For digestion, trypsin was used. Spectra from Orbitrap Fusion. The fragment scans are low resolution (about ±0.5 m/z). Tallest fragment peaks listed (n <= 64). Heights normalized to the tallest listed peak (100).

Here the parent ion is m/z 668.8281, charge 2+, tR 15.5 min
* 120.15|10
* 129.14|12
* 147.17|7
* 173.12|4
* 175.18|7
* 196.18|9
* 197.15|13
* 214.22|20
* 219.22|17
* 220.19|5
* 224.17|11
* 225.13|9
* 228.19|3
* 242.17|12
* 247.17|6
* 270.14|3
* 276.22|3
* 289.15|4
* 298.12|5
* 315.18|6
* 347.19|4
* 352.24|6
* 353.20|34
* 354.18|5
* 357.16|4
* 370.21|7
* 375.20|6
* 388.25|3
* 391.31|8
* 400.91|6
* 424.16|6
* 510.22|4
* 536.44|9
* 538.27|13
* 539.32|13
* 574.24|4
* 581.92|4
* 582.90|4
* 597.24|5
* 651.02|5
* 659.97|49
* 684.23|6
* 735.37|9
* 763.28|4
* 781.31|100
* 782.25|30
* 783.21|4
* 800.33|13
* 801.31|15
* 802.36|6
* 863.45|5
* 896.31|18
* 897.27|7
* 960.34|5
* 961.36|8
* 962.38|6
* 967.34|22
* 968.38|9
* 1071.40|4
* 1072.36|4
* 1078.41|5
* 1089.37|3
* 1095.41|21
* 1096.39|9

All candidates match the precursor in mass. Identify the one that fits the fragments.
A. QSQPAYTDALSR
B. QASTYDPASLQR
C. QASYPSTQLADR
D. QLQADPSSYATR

D: QLQADPSSYATR. In terms of matched b and y ions, the counts are 4 for A, 4 for B, 4 for C and 13 for D.

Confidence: 99%
Marked peaks:
| m/z | ion |
|---|---|
| 175.18 | y1 |
| 214.22 | a2 |
| 224.17 | b2-H2O |
| 242.17 | b2 |
| 276.22 | y2 |
| 347.19 | y3 |
| 352.24 | b3-H2O |
| 353.20 | b3-NH3 |
| 354.18 | b3-NH3 isotope |
| 370.21 | b3 |
| 391.31 | y7 2+ |
| 424.16 | b4-NH3 |
| 510.22 | y4 |
| 538.27 | b5-H2O |
| 539.32 | y10-H2O 2+ or b5-NH3 |
| 597.24 | y5 |
| 659.97 | precursor-H2O 2+ |
| 684.23 | y6 |
| 763.28 | y7-H2O |
| 781.31 | y7 |
| 782.25 | y7 isotope |
| 896.31 | y8 |
| 897.27 | y8 isotope |
| 967.34 | y9 |
| 968.38 | y9 isotope |
| 1078.41 | y10-NH3 |
| 1095.41 | y10 |
| 1096.39 | y10 isotope |